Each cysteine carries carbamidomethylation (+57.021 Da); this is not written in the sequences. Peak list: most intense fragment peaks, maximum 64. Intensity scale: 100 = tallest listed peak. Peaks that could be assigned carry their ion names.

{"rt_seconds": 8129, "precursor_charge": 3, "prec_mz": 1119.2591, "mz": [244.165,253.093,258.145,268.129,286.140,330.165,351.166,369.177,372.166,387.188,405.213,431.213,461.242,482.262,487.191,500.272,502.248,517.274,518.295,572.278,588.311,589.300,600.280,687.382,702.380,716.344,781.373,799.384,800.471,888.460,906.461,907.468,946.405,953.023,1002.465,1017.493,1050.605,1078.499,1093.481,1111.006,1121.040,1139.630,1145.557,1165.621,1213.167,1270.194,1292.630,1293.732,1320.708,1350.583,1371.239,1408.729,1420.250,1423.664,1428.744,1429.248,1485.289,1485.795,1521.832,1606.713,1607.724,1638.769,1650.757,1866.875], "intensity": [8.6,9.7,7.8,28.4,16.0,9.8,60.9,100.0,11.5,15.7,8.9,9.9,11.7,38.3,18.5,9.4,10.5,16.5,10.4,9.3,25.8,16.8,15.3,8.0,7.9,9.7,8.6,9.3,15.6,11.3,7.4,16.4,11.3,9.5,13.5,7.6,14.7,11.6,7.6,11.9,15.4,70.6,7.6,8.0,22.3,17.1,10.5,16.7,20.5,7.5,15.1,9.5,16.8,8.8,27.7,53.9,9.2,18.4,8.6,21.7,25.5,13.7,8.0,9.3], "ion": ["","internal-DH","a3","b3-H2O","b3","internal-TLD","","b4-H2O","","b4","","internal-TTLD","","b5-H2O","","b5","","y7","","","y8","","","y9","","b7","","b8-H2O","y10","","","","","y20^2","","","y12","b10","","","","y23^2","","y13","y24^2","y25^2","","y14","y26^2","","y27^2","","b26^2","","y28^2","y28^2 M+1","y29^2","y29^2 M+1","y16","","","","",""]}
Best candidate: [Acetyl]-AATTLDTTNFPLYAVNVLDKDHILVAGGGGAAK, high
Modifications: acetylation on the N-terminus | Molecular formula: C150H239N39O48 | Precursor error: +2.8 ppm | Matched intensity: 61% | Bond coverage: 17 of 32 | Taxon: Nematostella vectensis | Residues the ladder does not order: A1-T3, P11-Y13, A14-V17, L18-D19, H22-I23, G27-K33

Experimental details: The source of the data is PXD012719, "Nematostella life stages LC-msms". Organism: Nematostella vectensis. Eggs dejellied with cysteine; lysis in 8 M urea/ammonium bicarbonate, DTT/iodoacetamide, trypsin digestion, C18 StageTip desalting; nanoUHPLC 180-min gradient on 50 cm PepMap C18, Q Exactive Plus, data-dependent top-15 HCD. Digestion of the proteins employed trypsin. Tandem mass spectra were obtained by HCD.